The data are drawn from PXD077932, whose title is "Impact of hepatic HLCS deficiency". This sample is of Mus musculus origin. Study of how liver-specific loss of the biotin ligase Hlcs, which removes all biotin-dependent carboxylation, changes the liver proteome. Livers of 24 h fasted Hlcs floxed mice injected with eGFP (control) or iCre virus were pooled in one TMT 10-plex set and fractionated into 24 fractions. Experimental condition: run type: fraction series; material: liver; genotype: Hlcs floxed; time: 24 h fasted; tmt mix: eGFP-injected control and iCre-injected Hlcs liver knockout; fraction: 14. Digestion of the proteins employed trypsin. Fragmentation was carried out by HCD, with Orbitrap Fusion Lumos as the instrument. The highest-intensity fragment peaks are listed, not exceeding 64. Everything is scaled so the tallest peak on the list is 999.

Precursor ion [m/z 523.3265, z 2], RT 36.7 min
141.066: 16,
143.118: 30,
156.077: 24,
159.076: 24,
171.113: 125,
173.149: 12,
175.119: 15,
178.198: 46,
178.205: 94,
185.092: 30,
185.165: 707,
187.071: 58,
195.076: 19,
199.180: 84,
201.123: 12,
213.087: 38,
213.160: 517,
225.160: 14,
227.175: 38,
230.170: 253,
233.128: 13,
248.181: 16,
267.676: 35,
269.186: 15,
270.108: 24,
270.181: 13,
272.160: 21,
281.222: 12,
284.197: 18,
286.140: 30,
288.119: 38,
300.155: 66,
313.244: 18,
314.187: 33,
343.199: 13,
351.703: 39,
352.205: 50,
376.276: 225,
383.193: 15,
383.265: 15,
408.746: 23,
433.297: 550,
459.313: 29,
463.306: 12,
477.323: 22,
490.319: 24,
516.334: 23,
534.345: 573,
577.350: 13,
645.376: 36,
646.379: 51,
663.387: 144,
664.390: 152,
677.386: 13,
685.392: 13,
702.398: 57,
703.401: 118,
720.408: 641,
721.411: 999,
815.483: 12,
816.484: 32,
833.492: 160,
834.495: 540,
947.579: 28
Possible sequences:
- VLLGETGK[TMT6plex]	99%
Modifications: a TMT 6/10/11-plex tag on K8
Elemental formula: C44[13C]4H85N10[15N]O14
Theoretical neutral mass: 1044.6382 Da
Share of listed intensity explained: 63%
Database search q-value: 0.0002
Protein's organism: Mus musculus
Measured neutral mass: 1044.638 Da
Residues the ladder does not order: V1-L2
Identified fragments: 185.165 (a2) | 720.408 (y5) | 534.345 (y3) | 433.297 (y2) | 213.160 (b2) | 230.170 (intact tag) | 376.276 (y1) | 833.492 (y6) | 663.387 (y4) | 171.113 (LG internal) | 199.180 (LL-CO internal) | 300.155 (LGE internal) | 187.071 (GE internal) | 702.398 (y5-H2O) | 351.703 (y5-H2O++) | 227.175 (LL internal) | 288.119 (GET internal) | 645.376 (y4-H2O) | 143.118 (LG-CO internal) | 159.076 (TG internal) | 270.108 (GET-H2O internal) | 516.334 (y3-H2O) | 284.197 (LLG internal) | 141.066 (TG-H2O internal) | 383.265 (b4) | 815.483 (y6-H2O)